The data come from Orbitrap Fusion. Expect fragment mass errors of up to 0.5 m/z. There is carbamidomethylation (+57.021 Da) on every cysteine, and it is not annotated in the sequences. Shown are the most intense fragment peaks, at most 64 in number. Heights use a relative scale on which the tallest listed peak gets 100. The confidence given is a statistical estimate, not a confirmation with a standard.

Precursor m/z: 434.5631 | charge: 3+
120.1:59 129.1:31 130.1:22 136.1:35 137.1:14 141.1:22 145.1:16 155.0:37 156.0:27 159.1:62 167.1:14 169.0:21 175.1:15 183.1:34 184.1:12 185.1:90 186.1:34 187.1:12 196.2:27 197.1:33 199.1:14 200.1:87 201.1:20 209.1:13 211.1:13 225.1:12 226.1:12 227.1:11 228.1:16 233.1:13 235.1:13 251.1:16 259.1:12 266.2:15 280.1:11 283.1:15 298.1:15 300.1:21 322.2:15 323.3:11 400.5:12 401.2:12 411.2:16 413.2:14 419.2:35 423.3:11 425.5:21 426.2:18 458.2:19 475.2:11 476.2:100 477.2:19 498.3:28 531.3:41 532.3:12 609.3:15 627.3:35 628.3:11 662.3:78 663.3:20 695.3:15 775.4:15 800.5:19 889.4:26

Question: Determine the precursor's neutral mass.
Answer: 1300.667 Da, calculated as (m/z − 1.00728) × 3.

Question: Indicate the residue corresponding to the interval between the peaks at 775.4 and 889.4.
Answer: They sit 114.0 apart, and that matches asparagine (N) (residue mass 114.0).

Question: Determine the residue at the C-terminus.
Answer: Arginine, written R.

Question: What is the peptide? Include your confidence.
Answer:
1. NLGQNLWGPHR[+10.0083], near certain

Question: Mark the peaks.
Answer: 185.1 [y1] | 322.2 [y2] | 419.2 [y3] | 476.2 [y4] | 662.3 [y5] | 775.4 [y6] | 889.4 [y7] | 228.1 [b2] | 413.2 [b4] | 167.1 [y1-H2O] | 401.2 [y3-H2O] | 458.2 [y4-H2O] | 211.1 [b2-NH3] | 200.1 [a2] | 159.1 [immonium W] | 477.2 [y4 isotope] | 663.3 [y5 isotope]